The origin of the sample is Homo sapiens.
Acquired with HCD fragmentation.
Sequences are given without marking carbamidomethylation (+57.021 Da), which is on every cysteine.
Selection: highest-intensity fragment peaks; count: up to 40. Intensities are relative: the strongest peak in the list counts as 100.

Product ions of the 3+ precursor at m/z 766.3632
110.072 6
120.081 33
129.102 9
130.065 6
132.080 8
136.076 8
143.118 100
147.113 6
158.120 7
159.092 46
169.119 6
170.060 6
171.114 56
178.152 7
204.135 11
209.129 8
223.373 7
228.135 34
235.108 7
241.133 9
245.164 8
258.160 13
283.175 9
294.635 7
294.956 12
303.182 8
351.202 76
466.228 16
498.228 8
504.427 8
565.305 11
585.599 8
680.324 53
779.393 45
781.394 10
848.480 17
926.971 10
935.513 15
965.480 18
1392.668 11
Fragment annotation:
110.07  H immonium
120.08  F immonium
129.10  y1-H2O
136.08  Y immonium
143.12  a2
147.11  y1
159.09  W immonium
171.11  b2
204.14  y2
228.14  b3
351.20  y3
466.23  y4
565.31  y5
680.32  y6
779.39  y7
965.48  y8
Assignment: GLGMGGQHNYFGLWVDVDFGK 99%
PTMs: none | Calculated mass: 2296.0735 Da | Precursor mass error: -2.5 ppm | Matched intensity: 71% | From protein: MTOR-associated protein MEAK7 (MEAK7, Q6P9B6) | Organism: Homo sapiens | Measured neutral mass: 2296.068 Da